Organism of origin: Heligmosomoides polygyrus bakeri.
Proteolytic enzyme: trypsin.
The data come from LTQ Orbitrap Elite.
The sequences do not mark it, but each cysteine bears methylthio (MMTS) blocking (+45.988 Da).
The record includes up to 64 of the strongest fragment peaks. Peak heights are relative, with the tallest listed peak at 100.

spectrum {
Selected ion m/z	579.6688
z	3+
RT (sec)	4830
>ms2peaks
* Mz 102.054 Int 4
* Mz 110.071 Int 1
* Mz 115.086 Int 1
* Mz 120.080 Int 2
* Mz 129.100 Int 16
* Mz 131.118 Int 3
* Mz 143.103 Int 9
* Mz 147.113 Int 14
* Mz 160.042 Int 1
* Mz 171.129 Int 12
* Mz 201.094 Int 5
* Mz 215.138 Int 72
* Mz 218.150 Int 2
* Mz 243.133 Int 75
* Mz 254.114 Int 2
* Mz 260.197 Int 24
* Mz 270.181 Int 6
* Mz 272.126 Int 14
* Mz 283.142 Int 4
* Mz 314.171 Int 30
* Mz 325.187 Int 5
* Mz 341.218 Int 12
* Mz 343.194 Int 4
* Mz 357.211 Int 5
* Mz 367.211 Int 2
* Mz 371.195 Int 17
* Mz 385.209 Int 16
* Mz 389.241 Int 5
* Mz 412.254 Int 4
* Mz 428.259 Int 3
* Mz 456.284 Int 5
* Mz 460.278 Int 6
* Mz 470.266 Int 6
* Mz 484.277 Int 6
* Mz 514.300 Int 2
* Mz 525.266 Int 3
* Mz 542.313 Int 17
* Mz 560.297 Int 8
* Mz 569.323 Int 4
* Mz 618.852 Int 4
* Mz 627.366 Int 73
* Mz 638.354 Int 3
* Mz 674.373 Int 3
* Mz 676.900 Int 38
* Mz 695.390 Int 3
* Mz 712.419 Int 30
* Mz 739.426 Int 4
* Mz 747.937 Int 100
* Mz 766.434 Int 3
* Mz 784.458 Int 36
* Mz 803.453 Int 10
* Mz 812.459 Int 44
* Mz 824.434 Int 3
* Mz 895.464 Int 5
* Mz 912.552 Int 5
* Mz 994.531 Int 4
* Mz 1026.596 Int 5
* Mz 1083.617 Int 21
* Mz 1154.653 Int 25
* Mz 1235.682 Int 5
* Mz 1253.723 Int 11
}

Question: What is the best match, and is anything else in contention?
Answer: IQ(+0.98)AAVVAGNKPNLAELK (0.99)

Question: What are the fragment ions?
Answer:
mz,ion
102.054,imm E
147.113,y1
215.138,a2
243.133,b2
260.197,y2
270.181,int AVV
272.126,int Q(+0.98)AA
314.171,b3
325.187,int PNL
341.218,int AAVV
357.211,a4
371.195,int Q(+0.98)AAV
385.209,b4
389.241,y3
456.284,a5
460.278,y4
484.277,b5
525.266,int PNLAE
542.313,y10++
569.323,y11-NH3++
618.852,y12-NH3++
627.366,y12++
638.354,int PNLAEL
676.900,y13++
712.419,y14++
739.426,y15-NH3++
747.937,y15++
784.458,y7
803.453,y16-H2O++
812.459,y16++
912.552,y8
1026.596,y9
1083.617,y10
1154.653,y11
1253.723,y12

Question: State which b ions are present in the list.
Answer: b2, b3, b4 and b5.